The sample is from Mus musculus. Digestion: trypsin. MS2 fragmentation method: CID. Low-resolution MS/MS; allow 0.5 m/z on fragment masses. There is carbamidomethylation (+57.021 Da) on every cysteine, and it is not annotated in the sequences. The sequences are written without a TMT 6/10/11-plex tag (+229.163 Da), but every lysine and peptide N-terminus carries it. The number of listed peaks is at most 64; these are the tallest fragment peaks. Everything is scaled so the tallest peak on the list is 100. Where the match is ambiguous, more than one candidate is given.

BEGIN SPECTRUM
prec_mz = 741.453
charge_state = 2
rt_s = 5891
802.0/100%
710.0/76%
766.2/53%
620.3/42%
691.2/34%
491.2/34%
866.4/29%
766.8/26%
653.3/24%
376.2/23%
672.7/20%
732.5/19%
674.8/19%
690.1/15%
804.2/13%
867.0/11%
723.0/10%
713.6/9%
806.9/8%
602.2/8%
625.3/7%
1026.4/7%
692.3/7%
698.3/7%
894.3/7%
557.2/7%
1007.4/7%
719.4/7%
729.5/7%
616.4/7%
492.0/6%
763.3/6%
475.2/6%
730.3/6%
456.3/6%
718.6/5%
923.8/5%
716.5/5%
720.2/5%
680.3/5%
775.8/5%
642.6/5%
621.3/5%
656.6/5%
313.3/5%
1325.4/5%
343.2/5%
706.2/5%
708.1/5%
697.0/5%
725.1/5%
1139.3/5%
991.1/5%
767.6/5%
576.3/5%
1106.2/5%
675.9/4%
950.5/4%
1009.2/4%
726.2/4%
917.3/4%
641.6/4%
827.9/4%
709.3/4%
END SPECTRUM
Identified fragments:
mz,ion
376.2,y1
475.2,y2
719.4,y4
866.4,y5
1026.4,y6
343.2,b1
456.3,b2
763.3,b4
894.3,b5
1007.4,b6
732.5,precursor-H2O 2+
Call: LLCFMIVK
Certainty: probable, 90%
Next best: none in contention
Formula: C64[13C]8H122N12[15N]2O14S2
Monoisotopic mass: 1480.8915 Da
Bonds covered: 7 of 7
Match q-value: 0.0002
Protein: WASH complex subunit 5 (Washc5, Q8C2E7)
Protein's organism: Mus musculus
Neutral mass: 1480.891 Da